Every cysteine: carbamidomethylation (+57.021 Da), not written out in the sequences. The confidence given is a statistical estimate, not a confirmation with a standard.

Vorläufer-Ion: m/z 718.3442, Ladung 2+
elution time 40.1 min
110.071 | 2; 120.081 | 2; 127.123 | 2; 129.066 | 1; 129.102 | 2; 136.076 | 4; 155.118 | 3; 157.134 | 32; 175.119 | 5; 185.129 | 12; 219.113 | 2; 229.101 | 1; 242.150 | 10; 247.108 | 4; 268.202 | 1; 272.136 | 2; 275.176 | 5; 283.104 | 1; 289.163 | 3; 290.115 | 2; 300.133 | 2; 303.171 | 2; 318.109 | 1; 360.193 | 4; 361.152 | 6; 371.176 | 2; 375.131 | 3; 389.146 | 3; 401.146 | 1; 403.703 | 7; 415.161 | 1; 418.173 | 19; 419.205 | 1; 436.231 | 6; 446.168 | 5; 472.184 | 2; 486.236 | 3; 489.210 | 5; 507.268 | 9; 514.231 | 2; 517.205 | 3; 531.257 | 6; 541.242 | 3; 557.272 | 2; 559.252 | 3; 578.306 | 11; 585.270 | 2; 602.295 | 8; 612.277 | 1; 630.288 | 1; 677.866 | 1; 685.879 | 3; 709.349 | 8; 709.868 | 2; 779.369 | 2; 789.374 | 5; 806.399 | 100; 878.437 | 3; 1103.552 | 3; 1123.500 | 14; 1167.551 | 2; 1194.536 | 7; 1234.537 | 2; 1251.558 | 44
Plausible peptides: {"ALGAN[Ammonia-loss]GYPMAAFNR": "moderate"}
Matched peaks:
175.12 y1+
289.16 y2+
436.23 y3+
507.27 y4+
578.31 y5+
709.35 y6+
806.40 y7+
403.70 y7++
1123.50 y10+
1194.54 y11+
1251.56 y12+
185.13 b2+
242.15 b3+
630.29 b7+
272.14 y2-NH3+
419.21 y3-NH3+
789.37 y7-NH3+
1234.54 y12-NH3+
612.28 b7-H2O+
157.13 a2+
602.30 a7+
129.07 int(GA)
219.11 int(AF)
229.10 int(PM)
283.10 int(GAN[Ammonia-loss]G)
318.11 int(N[Ammonia-loss]GY)
371.18 int(PMAA)
389.15 int(AN[Ammonia-loss]GY)
415.16 int(N[Ammonia-loss]GYP)
120.08 Imm-F
136.08 Imm-Y

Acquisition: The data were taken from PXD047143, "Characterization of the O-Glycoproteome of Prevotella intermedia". Species of origin: Prevotella intermedia ATCC 25611 = DSM 20706. Sample details: strain: ATCC 25611. Enzyme: trypsin. Instrument used: Orbitrap Fusion Lumos.